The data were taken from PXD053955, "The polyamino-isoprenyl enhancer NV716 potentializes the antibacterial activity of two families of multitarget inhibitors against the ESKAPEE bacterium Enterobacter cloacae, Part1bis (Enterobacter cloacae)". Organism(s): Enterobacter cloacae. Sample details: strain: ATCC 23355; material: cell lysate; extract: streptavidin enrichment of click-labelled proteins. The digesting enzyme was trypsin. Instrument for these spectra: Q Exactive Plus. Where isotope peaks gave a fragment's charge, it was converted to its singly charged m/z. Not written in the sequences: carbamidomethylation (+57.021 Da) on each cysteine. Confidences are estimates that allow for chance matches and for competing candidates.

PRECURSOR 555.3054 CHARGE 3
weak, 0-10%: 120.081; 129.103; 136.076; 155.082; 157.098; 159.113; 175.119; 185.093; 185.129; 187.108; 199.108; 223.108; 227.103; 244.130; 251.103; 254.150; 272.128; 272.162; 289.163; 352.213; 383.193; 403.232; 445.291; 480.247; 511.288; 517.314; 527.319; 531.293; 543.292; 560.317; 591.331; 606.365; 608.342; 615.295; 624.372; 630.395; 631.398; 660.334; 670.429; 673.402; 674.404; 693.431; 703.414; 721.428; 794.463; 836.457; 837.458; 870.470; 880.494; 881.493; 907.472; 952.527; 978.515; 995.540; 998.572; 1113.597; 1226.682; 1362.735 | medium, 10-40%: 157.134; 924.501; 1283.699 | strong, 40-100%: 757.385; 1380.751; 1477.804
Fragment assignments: 155.08: int PG, 157.10: int SP-CO, 159.11: a2, 175.12: y1, 185.09: int SP, 187.11: b2, 199.11: int PE-CO, 227.10: int PE, 244.13: int DK, 383.19: int PGLD, 403.23: y3, 480.25: int PPGLD, 511.29: int PGLDK, 531.29: y4, 608.34: int PPGLDK, 624.37: int PGLDKL, 660.33: y5, 757.39: y6, 870.47: y7, 998.57: y8, 1113.60: y9, 1226.68: y10, 1283.70: y11, 1362.74: y12-H2O, 1380.75: y12, 1477.80: y13
Top candidate: VSPPGLDKLPEQVER
Reliability: almost certain
Modifications: none
Error: +0.2 ppm
Matched intensity: 69%
Cleavages seen: 12 of 14
Neutral mass: 1662.894 Da